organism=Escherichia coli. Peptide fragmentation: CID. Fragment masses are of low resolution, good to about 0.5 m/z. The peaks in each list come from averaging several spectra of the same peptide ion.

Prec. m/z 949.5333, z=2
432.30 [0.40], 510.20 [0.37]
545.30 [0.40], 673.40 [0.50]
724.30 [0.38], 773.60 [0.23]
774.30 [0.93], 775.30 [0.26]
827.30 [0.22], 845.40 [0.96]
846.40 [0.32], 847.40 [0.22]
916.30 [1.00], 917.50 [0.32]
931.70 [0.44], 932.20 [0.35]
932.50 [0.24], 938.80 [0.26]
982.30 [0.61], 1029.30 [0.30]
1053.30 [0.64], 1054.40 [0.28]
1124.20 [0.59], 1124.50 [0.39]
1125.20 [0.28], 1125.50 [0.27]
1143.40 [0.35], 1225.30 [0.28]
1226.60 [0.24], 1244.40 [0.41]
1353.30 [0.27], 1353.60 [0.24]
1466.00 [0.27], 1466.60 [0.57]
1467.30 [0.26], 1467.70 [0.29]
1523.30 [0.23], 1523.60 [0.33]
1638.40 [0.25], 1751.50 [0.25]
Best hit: LAVGEALTNIAATQIGDIK (0.99)
Modifications: none; Chemical formula: C83H144N22O28; Matched intensity: 67%; Bonds covered: 12 of 18; Source protein: Phosphoribosylformylglycinamidine synthase (purL, P15254); Location: 714-732; Organism: Escherichia coli; Residues the ladder does not order: L1-L7
Fragment matches: 432.30 [y4]; 545.30 [y5]; 673.40 [y6]; 774.30 [y7]; 775.30 [y7 iso1]; 827.30 [y8-H2O]; 845.40 [y8]; 846.40 [y8 iso1]; 916.30 [y9]; 982.30 [b10]; 1029.30 [y10]; 1053.30 [b11]; 1054.40 [b11 iso1]; 1124.20 [b12]; 1143.40 [y11]; 1225.30 [b13]; 1226.60 [y12-H2O]; 1244.40 [y12]; 1353.30 [b14]; 1466.60 [b15]; 1523.60 [b16]; 1638.40 [b17]; 1751.50 [b18]